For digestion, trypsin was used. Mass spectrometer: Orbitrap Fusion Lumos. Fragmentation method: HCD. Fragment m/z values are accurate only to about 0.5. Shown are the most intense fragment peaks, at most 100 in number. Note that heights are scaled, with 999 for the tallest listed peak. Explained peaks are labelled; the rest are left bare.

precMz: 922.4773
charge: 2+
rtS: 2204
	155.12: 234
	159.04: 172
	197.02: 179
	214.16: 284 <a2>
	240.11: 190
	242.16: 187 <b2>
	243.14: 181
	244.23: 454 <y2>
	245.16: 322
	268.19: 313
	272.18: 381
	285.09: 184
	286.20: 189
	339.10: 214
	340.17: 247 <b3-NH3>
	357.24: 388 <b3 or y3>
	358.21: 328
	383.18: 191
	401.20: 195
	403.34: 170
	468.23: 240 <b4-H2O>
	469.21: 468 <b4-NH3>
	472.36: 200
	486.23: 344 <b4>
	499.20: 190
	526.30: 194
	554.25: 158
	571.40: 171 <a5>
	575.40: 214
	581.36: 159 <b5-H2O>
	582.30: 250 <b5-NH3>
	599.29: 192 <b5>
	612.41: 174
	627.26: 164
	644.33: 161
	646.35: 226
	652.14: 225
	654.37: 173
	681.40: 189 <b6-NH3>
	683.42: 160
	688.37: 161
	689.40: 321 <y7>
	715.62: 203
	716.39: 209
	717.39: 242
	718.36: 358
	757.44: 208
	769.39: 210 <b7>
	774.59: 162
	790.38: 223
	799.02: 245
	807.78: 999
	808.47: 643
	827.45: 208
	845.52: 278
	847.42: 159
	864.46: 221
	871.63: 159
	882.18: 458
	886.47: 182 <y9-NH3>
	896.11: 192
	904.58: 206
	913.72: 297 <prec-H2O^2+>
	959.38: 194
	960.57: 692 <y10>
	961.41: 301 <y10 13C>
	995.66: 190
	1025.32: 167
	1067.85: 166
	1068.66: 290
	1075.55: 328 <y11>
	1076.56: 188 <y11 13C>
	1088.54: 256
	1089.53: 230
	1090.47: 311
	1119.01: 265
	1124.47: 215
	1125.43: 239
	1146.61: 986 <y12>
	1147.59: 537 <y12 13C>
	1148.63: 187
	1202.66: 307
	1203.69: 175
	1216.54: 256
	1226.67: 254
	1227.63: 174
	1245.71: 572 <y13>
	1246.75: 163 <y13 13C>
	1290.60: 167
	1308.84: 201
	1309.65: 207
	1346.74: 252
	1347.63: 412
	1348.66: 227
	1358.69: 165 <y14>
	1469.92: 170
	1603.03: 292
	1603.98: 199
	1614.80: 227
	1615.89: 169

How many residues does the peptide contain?
18 residues in total.

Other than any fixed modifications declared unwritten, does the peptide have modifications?
Negative.

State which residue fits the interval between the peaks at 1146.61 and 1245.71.
The gap is 99.10, which matches valine (V), residue mass 99.07.

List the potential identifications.
QIDELVADGTISGGMLPK
Chance of being right: 99%
Close rivals: none in contention

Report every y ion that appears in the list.
y2, y7, y10, y11, y12, y13 and y14.

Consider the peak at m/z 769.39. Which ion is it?
The ion b7 accounts for m/z 769.39: the first 7 residues (QIDELVA), charge 1+.